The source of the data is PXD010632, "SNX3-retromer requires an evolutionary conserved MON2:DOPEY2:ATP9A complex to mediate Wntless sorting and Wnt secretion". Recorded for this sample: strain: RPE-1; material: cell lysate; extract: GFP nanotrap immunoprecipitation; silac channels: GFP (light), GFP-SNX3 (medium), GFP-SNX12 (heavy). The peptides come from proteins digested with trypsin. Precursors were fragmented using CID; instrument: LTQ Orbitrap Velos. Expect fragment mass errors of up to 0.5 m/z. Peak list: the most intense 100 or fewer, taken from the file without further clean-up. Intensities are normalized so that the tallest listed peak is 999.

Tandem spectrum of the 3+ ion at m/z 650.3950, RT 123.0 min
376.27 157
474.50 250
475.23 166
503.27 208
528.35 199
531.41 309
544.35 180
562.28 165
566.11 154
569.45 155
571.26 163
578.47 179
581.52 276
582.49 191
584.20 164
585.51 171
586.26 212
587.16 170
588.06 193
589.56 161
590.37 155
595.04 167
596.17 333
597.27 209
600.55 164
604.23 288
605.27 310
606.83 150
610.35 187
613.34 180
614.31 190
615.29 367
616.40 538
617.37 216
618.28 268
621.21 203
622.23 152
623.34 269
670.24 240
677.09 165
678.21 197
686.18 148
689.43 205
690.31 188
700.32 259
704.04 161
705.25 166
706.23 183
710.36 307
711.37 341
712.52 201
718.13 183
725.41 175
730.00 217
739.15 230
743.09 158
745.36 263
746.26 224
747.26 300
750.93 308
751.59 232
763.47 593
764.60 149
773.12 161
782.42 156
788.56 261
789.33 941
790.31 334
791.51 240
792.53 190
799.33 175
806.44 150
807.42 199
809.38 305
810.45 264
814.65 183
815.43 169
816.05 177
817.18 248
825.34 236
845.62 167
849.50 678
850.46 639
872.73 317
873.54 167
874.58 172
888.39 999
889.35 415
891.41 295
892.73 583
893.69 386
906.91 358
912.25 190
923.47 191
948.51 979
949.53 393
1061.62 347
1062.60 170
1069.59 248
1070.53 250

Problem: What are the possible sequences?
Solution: GFDK(+8.01)AYVVLGQFLVLK(+8.01)K(+8.01), 99%

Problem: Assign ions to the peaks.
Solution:
503.27  y(4)
531.41  y(9) 2+
616.40  y(5)
617.37  y(5) isotope
747.26  y(13) 2+
763.47  y(6)
764.60  y(6) isotope
789.33  b(7)
790.31  b(7) isotope
888.39  b(8)
889.35  b(8) isotope
948.51  y(8)
949.53  y(8) isotope
1061.62  y(9)
1062.60  y(9) isotope

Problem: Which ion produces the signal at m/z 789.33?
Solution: Ion b(7) is the peak at m/z 789.33: the first 7 residues (GFDKAYV), charge 1+.

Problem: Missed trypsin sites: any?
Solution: Missed sites: 0.

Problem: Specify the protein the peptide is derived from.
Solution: Barrier-to-autointegration factor (BANF1, O75531), residues 38 to 54.